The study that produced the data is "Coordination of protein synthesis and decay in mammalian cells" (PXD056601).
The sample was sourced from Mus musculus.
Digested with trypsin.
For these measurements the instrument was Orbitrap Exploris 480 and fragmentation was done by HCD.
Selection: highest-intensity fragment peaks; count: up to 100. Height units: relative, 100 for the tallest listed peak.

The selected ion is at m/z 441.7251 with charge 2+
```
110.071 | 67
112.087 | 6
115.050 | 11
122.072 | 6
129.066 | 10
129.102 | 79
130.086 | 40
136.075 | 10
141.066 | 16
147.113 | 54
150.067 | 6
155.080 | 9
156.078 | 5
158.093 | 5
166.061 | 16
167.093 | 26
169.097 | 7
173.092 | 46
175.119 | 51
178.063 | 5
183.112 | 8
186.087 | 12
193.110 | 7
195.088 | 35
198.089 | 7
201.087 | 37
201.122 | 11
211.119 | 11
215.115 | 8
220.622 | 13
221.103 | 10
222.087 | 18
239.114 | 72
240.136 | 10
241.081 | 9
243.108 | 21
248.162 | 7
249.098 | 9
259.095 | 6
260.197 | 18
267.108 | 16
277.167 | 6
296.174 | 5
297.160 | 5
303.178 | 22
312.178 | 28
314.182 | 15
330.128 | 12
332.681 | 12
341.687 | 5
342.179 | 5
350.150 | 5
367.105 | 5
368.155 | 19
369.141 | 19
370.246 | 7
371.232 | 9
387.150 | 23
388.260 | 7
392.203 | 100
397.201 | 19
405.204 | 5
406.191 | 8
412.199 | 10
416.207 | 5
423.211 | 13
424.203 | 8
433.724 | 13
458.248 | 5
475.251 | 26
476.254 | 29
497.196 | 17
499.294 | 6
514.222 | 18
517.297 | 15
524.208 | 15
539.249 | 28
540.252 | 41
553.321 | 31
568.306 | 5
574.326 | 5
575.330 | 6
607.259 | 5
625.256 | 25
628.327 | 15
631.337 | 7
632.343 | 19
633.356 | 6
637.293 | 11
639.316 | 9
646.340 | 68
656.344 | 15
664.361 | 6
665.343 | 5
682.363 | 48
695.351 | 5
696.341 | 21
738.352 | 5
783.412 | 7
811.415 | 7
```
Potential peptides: {"AEELHQR": "98%"}
Elemental formula: C36H59N13O13 | Matched intensity: 22% | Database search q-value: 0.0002 | Source protein: Tubulin-specific chaperone C (Tbcc, Q8VCN9) | Location: 193-199 | Taxon: Mus musculus | Residues whose order the peaks leave open: A1-E2, L4-H5
Peaks accounted for: 110.07 = imm(H), 175.12 = y1, 682.36 = y5, 173.09 = a2, 201.09 = b2, 553.32 = y4, 303.18 = y2, 397.20 = y6-H2O^2, 423.21 = y3-NH3, 330.13 = b3, 332.68 = y5-H2O^2, 112.09 = imm(R-NH3), 277.17 = y4^2, 341.69 = y5^2, 158.09 = y1-NH3, 665.34 = y5-NH3
Looks chimeric with: GGAGVGSM[+15.9949]TK [z=2] - 115.05 = b2, 147.11 = y1, 186.09 = b3, 243.11 = b4, 248.16 = y2, 342.18 = b5, 539.25 = y5